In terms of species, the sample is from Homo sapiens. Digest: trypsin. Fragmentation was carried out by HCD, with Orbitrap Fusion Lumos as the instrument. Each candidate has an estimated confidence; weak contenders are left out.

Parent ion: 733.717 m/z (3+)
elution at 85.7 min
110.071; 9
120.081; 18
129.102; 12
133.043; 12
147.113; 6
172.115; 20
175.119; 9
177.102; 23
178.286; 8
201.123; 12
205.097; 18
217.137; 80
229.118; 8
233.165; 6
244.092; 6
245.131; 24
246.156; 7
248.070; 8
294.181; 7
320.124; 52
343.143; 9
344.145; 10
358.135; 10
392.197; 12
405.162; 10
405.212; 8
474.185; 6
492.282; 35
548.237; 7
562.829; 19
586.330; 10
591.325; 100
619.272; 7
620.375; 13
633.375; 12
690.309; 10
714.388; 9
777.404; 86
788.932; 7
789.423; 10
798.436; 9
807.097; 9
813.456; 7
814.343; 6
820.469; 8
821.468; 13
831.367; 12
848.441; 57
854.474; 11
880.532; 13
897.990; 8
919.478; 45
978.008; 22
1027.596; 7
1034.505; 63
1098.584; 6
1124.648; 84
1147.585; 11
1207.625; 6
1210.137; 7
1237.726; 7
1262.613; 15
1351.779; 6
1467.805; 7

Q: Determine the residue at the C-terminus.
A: Lysine, K.

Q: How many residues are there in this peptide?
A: Number of residues: 18.

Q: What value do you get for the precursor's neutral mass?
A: 2198.129 Da. Working: subtract the proton mass 1.00728 from the m/z, then multiply by 3.

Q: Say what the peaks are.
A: 120.081 (Imm-F); 129.102 (y_1-18); 133.043 (Imm-C(cam)); 147.113 (y_1); 217.137 (a_2); 245.131 (b_2); 294.181 (y_2); 358.135 (int QDN); 392.197 (int PFF); 405.162 (b_3); 474.185 (b_4-18); 492.282 (y_4); 562.829 (y_9^2); 620.375 (y_5); 633.375 (int PFFLK); 788.932 (y_13-18^2); 789.423 (y_13-17^2); 854.474 (y_14^2); 880.532 (y_7); 897.990 (y_15^2); 978.008 (y_16^2); 1027.596 (y_8); 1124.648 (y_9); 1237.726 (y_10); 1351.779 (y_11)

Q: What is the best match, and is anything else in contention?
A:
1. MIC(+57.02)SIQDNLPFFLKPTFK [almost certain]

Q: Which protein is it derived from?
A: Protocadherin beta-14 (PCDHB14, Q9Y5E9), residues 381 to 398.